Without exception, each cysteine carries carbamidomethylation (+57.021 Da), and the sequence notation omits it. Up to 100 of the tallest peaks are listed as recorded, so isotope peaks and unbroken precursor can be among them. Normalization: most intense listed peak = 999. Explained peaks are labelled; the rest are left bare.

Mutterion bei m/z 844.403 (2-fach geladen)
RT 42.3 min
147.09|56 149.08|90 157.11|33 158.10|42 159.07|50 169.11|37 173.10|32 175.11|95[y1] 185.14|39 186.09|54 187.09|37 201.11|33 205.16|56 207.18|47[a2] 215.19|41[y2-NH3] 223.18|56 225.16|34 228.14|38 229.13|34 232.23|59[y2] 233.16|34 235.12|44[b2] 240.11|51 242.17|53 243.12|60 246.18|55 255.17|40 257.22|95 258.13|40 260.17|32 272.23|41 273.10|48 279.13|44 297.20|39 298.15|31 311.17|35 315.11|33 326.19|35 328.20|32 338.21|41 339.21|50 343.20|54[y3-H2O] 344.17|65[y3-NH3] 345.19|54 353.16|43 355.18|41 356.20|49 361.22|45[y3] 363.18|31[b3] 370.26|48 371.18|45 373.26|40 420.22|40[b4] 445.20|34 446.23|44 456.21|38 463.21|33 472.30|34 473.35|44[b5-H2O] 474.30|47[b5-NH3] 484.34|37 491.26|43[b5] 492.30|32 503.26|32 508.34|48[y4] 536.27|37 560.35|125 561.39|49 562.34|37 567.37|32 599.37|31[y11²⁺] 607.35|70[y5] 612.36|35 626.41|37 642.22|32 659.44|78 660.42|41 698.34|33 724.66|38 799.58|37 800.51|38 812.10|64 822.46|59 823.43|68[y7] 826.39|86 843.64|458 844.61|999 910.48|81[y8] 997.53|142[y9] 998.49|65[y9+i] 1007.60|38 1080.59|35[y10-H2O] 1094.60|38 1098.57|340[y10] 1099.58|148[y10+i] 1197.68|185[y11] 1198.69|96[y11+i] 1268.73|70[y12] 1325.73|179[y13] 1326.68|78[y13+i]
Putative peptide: FSQGAVTSSSEVFEGR, 99%
PTMs: none | Chemical formula: C72H110N20O27 | Calculated mass: 1686.7849 Da | Matched intensity: 33% | Backbone bonds with an ion: 13 of 15 | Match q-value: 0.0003 | Taxon: Trypanosoma brucei | Stretches of unproven order: F1-S2, S10-E11

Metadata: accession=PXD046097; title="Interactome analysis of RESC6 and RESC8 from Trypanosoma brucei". The sample comes from Trypanosoma brucei. Experimental condition: strain: procyclic form 29-13; material: mitochondrial extract; extract: streptavidin pulldown of biotinylated proteins; genotype: RESC8-TurboID, RESC14 RNAi. Cleavage enzyme: trypsin. Measured on Orbitrap Fusion Lumos (HCD). Fragment m/z values are accurate only to about 0.5.